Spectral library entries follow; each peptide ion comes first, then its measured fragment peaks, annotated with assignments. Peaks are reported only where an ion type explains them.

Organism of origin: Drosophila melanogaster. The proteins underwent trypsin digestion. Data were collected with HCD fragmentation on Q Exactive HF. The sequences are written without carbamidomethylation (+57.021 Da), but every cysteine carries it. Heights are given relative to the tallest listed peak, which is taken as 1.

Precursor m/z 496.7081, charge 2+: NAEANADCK
pk 84.045 0.103 = immonium E-H2O
pk 84.081 0.153 = immonium K-NH3
pk 87.056 0.202 = a1
pk 88.040 0.501 = immonium D
pk 102.055 0.204 = immonium E
pk 129.102 0.218 = y1-H2O
pk 130.087 0.115 = y1-NH3
pk 133.043 0.019 = immonium C(cam)
pk 147.113 0.209 = y1
pk 158.092 1.000 = a2
pk 159.077 0.067 = int AD-CO
pk 169.061 0.159 = b2-NH3
pk 173.092 0.085 = int AE-CO
pk 183.077 0.040 = int AE-H2O
pk 186.087 0.609 = b2
pk 187.071 0.042 = int AD
pk 201.087 0.100 = int AE
pk 257.124 0.018 = int ANA
pk 289.132 0.078 = y2-H2O
pk 290.116 0.023 = y2-NH3
pk 297.119 0.109 = b3-H2O
pk 298.102 0.107 = b3-NH3
pk 307.143 0.808 = y2
pk 315.130 0.265 = b3
pk 347.102 0.018 = int ADC
pk 368.155 0.021 = b4-H2O
pk 372.152 0.045 = int ANAD
pk 404.159 0.041 = y3-H2O
pk 422.170 0.199 = y3
pk 475.196 0.042 = y4-H2O
pk 483.187 0.047 = b5-NH3
pk 493.207 0.194 = y4
pk 590.227 0.080 = y5-NH3
pk 607.251 0.225 = y5
pk 678.287 0.524 = y6
pk 789.321 0.111 = y7-H2O
pk 807.330 0.323 = y7
pk 878.365 0.021 = y8
Assignment confidence: 99%

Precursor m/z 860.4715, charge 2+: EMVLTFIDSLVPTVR
pk 120.081 0.567 = immonium F
pk 175.120 0.256 = y1
pk 233.095 0.160 = a2
pk 261.090 0.593 = b2
pk 360.161 0.278 = b3
pk 472.288 1.000 = y4
pk 571.357 0.204 = y5
pk 771.468 0.572 = y7
pk 886.502 0.737 = y8
pk 999.581 0.335 = y9
pk 1146.641 0.569 = y10
pk 1247.690 0.676 = y11
pk 1360.783 0.550 = y12
Assignment confidence: 99%

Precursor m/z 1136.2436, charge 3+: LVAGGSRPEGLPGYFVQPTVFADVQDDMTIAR
pk 246.156 0.089 = y2
pk 247.144 0.055 = int FV
pk 280.166 0.111 = int PTV-H2O
pk 298.176 0.059 = int PTV
pk 318.144 0.135 = int PGY
pk 359.239 0.039 = y3
pk 375.204 0.043 = int FVQ
pk 460.290 0.069 = y4
pk 465.213 0.123 = int PGYF
pk 564.282 0.086 = int PGYFV
pk 591.327 0.175 = y5
pk 596.328 0.050 = b13++
pk 631.307 0.073 = int PTVFAD
pk 641.374 0.093 = b7
pk 677.859 0.101 = b14++
pk 692.341 0.178 = int PGYFVQ
pk 706.356 0.188 = y6
pk 751.394 0.130 = b15++
pk 821.385 0.118 = y7
pk 839.908 0.072 = y15++
pk 867.475 0.069 = b9
pk 894.937 0.077 = y16-H2O++
pk 924.492 0.093 = b10
pk 949.440 0.257 = y8
pk 1009.581 0.153 = a11
pk 1037.575 0.680 = b11
pk 1048.511 0.289 = y9
pk 1163.535 0.333 = y10
pk 1191.651 0.096 = b13
pk 1234.572 0.383 = y11
pk 1354.716 0.267 = b14
pk 1381.644 0.681 = y12
pk 1473.788 0.064 = a15
pk 1480.715 0.118 = y13
pk 1501.783 0.180 = b15
pk 1572.857 0.164 = a16
pk 1581.771 0.087 = y14
pk 1600.852 0.266 = b16
pk 1660.806 0.075 = y15-H2O
pk 1678.814 1.000 = y15
pk 1700.915 0.125 = a17
pk 1728.911 0.499 = b17
pk 1789.843 0.130 = y16-NH3
pk 1806.873 0.073 = y16
Assignment confidence: 99%

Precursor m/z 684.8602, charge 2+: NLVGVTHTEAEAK
pk 110.072 0.029 = immonium H
pk 129.103 0.173 = y1-H2O
pk 130.086 0.072 = y1-NH3
pk 147.113 0.129 = y1
pk 200.139 1.000 = a2
pk 201.123 0.021 = y2-NH3
pk 218.150 0.214 = y2
pk 228.134 0.580 = b2
pk 239.116 0.018 = int TH
pk 309.192 0.029 = b3-H2O
pk 310.178 0.023 = b3-NH3
pk 327.202 0.263 = b3
pk 384.227 0.110 = b4
pk 418.230 0.059 = y4
pk 443.717 0.026 = y8++
pk 466.272 0.020 = b5-NH3
pk 521.763 0.130 = y10++
pk 547.274 0.060 = y5
pk 562.291 0.025 = y11-H2O++
pk 571.296 0.177 = y11++
pk 576.286 0.024 = b11++
pk 648.318 0.115 = y6
pk 785.375 0.155 = y7
pk 868.411 0.030 = y8-H2O
pk 886.426 0.284 = y8
pk 985.498 0.072 = y9
pk 1024.508 0.069 = y10-H2O
pk 1042.518 0.549 = y10
pk 1123.570 0.021 = y11-H2O
pk 1141.587 0.281 = y11
pk 1151.576 0.072 = b11
Assignment confidence: 99%

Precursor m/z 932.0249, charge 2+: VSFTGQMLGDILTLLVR
pk 175.119 0.111 = y1
pk 186.087 0.054 = int GQ
pk 187.108 0.045 = b2
pk 207.112 0.024 = int SF-CO
pk 221.128 0.059 = int FT-CO
pk 235.105 0.016 = int SF
pk 249.122 0.086 = int FT
pk 274.187 0.062 = y2
pk 287.134 0.105 = int TGQ
pk 316.165 0.107 = b3-H2O
pk 318.144 0.067 = int SFT-H2O
pk 336.155 0.054 = int SFT
pk 387.271 0.136 = y3
pk 418.174 0.040 = int TGQM
pk 434.203 0.025 = int FTGQ
pk 435.220 0.057 = b4
pk 474.235 0.021 = b5-H2O
pk 500.352 0.067 = y4
pk 601.401 0.142 = y5
pk 602.299 0.019 = b6-H2O
pk 620.304 0.020 = b6
pk 714.488 0.175 = y6
pk 733.332 0.043 = b7-H2O
pk 751.341 0.038 = b7
pk 827.571 0.268 = y7
pk 942.598 0.142 = y8
pk 999.620 1.000 = y9
pk 1112.704 0.650 = y10
pk 1243.747 0.482 = y11
pk 1354.764 0.060 = y12-NH3
pk 1371.799 0.112 = y12
pk 1411.793 0.045 = y13-NH3
pk 1428.820 0.339 = y13
pk 1529.866 0.125 = y14
Assignment confidence: 99%